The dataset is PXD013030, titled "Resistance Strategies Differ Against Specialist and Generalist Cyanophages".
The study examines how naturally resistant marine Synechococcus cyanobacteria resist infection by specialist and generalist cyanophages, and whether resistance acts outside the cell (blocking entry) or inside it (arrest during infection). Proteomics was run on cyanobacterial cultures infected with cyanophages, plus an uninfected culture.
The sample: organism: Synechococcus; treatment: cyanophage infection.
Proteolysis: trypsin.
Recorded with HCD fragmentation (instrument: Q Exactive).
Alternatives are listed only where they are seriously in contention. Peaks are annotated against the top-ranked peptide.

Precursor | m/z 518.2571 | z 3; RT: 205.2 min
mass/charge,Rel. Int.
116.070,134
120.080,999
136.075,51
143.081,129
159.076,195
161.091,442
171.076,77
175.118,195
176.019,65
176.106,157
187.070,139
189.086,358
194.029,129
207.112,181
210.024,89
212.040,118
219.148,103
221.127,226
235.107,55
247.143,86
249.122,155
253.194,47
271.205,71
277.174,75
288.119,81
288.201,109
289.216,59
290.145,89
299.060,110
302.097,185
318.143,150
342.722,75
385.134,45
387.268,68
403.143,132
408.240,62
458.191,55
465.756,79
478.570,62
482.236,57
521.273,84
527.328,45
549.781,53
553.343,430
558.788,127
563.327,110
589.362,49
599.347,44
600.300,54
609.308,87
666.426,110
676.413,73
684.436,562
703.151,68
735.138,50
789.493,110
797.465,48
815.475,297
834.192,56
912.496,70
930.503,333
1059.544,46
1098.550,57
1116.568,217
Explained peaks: 175.118 y1 +R, 288.201 y2 +L, 387.268 y3 +V, 684.436 y6 +LT[Dehydrated]T, 342.722 y6++, 815.475 y7 +M, 408.240 y7++, 930.503 y8 +D, 465.756 y8++, 1059.544 y9 +E, 1116.568 y10 +G, 558.788 y10++, 609.308 y11++ +T, 189.086 b2 +TS, 553.343 y5-H2O, 277.174 y5-H2O++, 666.426 y6-H2O, 797.465 y7-H2O, 912.496 y8-H2O, 521.273 y9-H2O++, 1098.550 y10-H2O, 549.781 y10-H2O++, 600.300 y11-H2O++, 171.076 b2-H2O, 318.143 b3-H2O, 161.091 a2, 159.076 TG internal, 187.070 GE internal, 207.112 SF-CO internal, 221.127 FT-CO internal, 235.107 SF internal, 249.122 FT internal, 288.119 TGE internal, 302.097 GED internal, 403.143 TGED internal, 120.080 immonium F
Assignment: TSFTGEDMLT[Dehydrated]TVLR, probability 0.40; TSFTGEDMLTT[Dehydrated]VLR, probability 0.40